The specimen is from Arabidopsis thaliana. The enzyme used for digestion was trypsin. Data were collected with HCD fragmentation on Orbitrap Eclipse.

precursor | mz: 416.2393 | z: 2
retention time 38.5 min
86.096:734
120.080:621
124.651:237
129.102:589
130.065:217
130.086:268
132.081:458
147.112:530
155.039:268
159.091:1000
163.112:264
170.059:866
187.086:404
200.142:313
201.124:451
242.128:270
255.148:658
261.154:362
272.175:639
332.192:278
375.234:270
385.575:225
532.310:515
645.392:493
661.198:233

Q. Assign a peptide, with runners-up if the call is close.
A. WLSLANK (prob. 99%)

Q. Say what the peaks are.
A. 86.096 is imm L/I | 129.102 is y1-H2O | 130.086 is y1-NH3 | 147.112 is y1 | 159.091 is imm W | 201.124 is internal LS | 261.154 is y2 | 272.175 is a2 | 332.192 is y3 | 532.310 is y5 | 645.392 is y6

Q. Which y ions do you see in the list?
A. y1, y2, y3, y5 and y6.

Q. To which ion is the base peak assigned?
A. The peak at m/z 159.091 is the ion imm W, which here means the immonium ion of tryptophan.

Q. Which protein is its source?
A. Peroxisomal acyl-coenzyme A oxidase 1 (ACX1, O65202), residues 122 to 128 (shared; other genes: 4).

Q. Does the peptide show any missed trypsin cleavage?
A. The peptide contains none.